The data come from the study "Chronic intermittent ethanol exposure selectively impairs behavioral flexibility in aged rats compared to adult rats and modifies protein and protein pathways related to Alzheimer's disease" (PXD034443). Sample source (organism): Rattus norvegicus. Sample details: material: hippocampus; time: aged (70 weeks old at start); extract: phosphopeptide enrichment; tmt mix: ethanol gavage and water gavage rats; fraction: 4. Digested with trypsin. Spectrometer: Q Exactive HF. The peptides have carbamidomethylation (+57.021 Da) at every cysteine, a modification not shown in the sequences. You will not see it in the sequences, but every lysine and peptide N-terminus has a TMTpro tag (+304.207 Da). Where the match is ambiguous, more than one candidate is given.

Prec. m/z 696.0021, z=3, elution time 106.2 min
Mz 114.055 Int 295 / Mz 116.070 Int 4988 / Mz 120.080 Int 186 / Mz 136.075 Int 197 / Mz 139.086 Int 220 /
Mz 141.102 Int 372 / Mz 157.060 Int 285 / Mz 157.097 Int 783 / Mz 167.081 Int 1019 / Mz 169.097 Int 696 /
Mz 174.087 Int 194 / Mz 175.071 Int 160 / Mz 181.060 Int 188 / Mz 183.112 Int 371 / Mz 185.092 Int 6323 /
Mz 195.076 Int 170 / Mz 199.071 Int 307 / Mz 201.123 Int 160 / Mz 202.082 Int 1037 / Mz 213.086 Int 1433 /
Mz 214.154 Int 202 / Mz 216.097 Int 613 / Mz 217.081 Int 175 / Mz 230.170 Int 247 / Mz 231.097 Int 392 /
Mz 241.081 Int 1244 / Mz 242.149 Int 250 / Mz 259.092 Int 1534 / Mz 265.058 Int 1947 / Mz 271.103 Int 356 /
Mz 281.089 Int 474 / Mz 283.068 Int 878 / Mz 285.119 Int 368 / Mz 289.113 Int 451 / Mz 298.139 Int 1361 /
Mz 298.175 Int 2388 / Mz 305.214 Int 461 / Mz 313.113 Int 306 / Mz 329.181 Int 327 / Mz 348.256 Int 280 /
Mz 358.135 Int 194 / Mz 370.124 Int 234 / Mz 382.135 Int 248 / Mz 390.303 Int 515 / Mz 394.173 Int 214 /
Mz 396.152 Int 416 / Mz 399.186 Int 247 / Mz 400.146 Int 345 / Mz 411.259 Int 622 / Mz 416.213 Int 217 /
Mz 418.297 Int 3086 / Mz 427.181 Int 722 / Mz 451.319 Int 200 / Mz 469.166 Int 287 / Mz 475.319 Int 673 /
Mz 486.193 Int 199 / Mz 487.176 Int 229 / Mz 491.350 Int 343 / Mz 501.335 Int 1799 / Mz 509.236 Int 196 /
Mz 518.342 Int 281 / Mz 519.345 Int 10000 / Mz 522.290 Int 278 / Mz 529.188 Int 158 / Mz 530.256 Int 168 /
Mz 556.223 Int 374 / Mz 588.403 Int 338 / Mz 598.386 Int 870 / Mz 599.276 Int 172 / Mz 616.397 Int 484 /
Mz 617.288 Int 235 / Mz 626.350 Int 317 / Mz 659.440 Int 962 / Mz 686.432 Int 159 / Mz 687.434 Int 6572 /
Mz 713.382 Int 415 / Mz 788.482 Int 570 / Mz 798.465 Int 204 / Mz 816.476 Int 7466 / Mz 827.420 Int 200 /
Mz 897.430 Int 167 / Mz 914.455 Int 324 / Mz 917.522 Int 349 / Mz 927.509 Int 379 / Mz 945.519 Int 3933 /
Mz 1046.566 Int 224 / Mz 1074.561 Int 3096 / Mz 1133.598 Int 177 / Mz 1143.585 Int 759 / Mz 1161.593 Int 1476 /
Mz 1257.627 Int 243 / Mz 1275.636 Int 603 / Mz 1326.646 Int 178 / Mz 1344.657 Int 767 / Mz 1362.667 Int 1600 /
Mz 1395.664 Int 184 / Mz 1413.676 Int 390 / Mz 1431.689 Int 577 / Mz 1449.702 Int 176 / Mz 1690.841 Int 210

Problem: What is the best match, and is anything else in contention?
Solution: LTPAEEESNSSQLLS(+79.97)P 99%

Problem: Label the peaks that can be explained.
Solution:
y1 +P: 116.070
y2 +S(+79.97): 283.068
y3 +L: 396.152
y4 +L: 509.236
b1 +L: 418.297
b2 +T: 519.345
b3 +P: 616.397
b4 +A: 687.434
b5 +E: 816.476
b6 +E: 945.519
b7 +E: 1074.561
b8 +S: 1161.593
b9 +N: 1275.636
b10 +S: 1362.667
b11 +S: 1449.702
b13 +QL: 1690.841
y2-H3PO4: 185.092
y2-H2O: 265.058
y3-H3PO4: 298.175
y4-H3PO4: 411.259
y6-H3PO4: 626.350
y7-H3PO4: 713.382
y8-H3PO4: 827.420
y9-H3PO4: 914.455
b2-H2O: 501.335
b3-H2O: 598.386
b5-H2O: 798.465
b6-H2O: 927.509
b8-H2O: 1143.585
b9-H2O: 1257.627
b10-H2O: 1344.657
b11-H2O: 1431.689
a1: 390.303
a2: 491.350
a3: 588.403
a4: 659.440
a5: 788.482
a6: 917.522
a7: 1046.566
a8: 1133.598
PA-CO internal: 141.102
SS-H2O internal: 157.060
PA internal: 169.097
SN-CO internal: 174.087
SS internal: 175.071
ES-H2O internal: 199.071
SN internal: 202.082
QL-CO internal: 214.154
SQ internal: 216.097
ES internal: 217.081
EE-CO internal: 231.097
EE-H2O internal: 241.081
QL internal: 242.149
EE internal: 259.092
SNS-H2O internal: 271.103
LS(+79.97) internal: 281.089
SNS internal: 289.113
PAE internal: 298.139
SQL internal: 329.181
LLS(+79.97) internal: 394.173
TPAE internal: 399.186
SSQL internal: 416.213
PAEE internal: 427.181
PAEEE internal: 556.223
intact tag: 305.214

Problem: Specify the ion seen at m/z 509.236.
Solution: m/z 509.236 is y4: the last 4 residues (LLSP), charge 1+.

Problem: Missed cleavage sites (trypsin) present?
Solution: Zero.

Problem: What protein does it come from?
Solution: Metaxin (Mtx3, A0ABK0LPS2), residues 296 to 311.

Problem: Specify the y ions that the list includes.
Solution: y1, y2, y3 and y4.